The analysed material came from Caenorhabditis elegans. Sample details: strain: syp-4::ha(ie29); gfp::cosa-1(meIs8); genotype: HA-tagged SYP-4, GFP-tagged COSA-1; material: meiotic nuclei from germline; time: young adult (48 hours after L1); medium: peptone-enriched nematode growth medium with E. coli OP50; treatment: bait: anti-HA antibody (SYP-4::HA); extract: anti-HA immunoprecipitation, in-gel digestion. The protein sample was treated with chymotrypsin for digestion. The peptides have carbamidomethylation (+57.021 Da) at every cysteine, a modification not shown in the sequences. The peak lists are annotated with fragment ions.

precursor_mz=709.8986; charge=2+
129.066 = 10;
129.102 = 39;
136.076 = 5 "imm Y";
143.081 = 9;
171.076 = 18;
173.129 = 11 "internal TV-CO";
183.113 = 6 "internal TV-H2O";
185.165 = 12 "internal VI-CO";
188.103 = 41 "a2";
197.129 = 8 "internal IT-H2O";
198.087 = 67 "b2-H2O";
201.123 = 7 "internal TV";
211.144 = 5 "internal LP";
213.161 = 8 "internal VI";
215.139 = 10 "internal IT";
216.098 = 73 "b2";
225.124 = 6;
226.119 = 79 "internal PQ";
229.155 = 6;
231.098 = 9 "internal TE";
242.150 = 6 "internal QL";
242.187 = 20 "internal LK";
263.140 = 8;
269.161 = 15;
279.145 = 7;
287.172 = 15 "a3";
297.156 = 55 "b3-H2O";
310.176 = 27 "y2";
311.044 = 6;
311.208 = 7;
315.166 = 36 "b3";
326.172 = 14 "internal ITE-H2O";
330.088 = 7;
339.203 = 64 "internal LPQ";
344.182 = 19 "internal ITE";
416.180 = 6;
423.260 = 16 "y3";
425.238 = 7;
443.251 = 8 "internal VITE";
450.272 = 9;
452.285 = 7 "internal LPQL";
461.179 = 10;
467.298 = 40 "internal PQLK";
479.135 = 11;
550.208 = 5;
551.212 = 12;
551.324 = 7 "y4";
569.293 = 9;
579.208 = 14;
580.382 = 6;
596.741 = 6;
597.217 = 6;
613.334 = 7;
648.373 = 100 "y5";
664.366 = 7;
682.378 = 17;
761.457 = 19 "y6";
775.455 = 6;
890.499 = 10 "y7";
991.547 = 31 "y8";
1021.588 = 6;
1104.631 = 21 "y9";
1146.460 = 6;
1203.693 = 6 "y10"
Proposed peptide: NTVITELPQLKY [0.99]
Modifications: none; Monoisotopic mass: 1417.7817 Da; Intensity explained: 75%; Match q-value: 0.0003; Protein match: GMP reductase (gmpr-1, O16294); Precursor neutral mass: 1417.783 Da; Order not shown by the fragments: N1-T2, K11-Y12